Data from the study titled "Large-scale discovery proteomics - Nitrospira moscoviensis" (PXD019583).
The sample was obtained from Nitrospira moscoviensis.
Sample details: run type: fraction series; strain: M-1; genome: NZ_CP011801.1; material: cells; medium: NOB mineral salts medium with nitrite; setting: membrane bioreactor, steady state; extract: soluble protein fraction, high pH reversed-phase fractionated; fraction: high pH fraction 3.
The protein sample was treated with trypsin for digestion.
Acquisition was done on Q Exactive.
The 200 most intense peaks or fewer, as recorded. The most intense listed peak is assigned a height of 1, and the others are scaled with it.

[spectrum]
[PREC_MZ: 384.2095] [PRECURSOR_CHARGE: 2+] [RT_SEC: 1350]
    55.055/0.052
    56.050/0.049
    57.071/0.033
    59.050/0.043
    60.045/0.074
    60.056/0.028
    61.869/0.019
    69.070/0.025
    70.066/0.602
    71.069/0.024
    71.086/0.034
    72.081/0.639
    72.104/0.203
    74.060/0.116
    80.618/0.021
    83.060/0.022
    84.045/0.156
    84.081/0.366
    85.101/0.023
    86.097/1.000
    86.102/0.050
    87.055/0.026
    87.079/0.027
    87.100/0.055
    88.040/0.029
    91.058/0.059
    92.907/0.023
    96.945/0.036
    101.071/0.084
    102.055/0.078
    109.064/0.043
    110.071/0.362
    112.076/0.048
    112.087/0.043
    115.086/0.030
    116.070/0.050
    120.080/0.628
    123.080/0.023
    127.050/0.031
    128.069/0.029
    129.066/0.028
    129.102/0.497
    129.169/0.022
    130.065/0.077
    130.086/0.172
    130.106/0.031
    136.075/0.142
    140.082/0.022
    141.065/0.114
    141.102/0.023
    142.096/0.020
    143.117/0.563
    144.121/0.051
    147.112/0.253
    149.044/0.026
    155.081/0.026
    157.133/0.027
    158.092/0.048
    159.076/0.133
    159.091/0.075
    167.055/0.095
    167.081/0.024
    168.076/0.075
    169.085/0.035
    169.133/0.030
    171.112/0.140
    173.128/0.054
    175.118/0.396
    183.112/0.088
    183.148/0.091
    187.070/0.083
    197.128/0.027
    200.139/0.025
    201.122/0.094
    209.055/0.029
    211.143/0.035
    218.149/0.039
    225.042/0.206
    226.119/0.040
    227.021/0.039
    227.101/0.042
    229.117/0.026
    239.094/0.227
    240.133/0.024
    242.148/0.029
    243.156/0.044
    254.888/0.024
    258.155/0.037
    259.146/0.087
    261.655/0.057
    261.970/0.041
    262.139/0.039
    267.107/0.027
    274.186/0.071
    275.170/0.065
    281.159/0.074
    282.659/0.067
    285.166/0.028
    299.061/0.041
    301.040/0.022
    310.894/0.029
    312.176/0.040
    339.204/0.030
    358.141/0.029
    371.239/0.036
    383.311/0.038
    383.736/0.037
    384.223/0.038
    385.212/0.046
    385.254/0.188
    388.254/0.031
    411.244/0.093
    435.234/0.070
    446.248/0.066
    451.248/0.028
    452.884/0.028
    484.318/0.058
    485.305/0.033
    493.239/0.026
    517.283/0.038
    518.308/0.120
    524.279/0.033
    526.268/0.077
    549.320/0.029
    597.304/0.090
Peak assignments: 175.118 (y1) | 312.176 (y2) | 411.244 (y3) | 526.268 (y4) | 597.304 (y5) | 171.112 (b2) | 242.148 (b3) | 158.092 (y1-NH3) | 143.117 (a2) | 72.081 (Imm-V) | 86.097 (Imm-L/I) | 88.040 (Imm-D) | 110.071 (Imm-H) | 112.087 (Imm-R-NH3) | 144.121 (a2+i)
Top hit: GLADVHR
Probability: 45%
Next best: anything else 55%